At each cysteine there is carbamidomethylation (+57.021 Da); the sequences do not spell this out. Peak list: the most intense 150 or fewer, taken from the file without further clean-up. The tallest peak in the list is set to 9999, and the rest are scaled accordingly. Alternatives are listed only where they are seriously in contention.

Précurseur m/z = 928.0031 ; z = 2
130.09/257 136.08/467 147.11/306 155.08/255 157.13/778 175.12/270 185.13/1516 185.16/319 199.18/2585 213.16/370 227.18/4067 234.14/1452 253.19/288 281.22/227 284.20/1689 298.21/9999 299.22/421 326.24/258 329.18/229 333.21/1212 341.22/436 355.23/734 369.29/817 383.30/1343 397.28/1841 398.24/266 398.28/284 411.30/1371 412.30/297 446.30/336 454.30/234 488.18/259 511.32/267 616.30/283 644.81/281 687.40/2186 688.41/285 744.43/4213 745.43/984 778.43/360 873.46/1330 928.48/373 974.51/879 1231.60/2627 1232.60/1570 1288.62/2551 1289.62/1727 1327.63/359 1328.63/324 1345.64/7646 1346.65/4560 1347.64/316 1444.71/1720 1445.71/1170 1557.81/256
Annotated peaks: 147.11 [y1], 234.14 [y2], 333.21 [y3], 446.30 [y4], 687.40 [y7], 744.43 [y8], 873.46 [y9], 974.51 [y10], 1231.60 [y12], 616.30 [y12++], 1288.62 [y13], 644.81 [y13++], 1345.64 [y14], 1444.71 [y15], 227.18 [b2], 298.21 [b3], 411.30 [b4], 130.09 [y1-NH3], 1327.63 [y14-H2O], 199.18 [a2], 383.30 [a4], 155.08 [int GP], 157.13 [int IA-CO], 185.13 [int IA], 185.16 [int LV-CO], 213.16 [int LV], 284.20 [int ALV], 341.22 [int ALVG], 397.28 [int IALV], 488.18 [int PCTE], 299.22 [b3 iso1], 398.28 [int IALV iso1], 412.30 [b4 iso1], 688.41 [y7 iso1], 745.43 [y8 iso1], 1232.60 [y12 iso1], 1289.62 [y13 iso1], 1328.63 [y14-H2O iso1], 1346.65 [y14 iso1], 1347.64 [y14 iso2], 1445.71 [y15 iso1]
Sequence: IIALVGGPCTEGPGSIVSK - high
PTMs: only the fixed ones
Formula: C81H139N21O26S
Share of listed intensity explained: 93%
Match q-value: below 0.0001
Taxon: Cajanus cajan
Precursor neutral mass: 1853.992 Da
Order not fixed by the main ion series: P8-C9, P13-S15

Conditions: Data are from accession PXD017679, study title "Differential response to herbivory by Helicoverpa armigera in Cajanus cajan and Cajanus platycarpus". This one is from Cajanus cajan. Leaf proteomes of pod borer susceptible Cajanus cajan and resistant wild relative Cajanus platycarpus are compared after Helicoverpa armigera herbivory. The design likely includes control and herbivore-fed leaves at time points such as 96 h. The peptides result from digestion with trypsin. The experiment used Q Exactive HF as its mass spectrometer.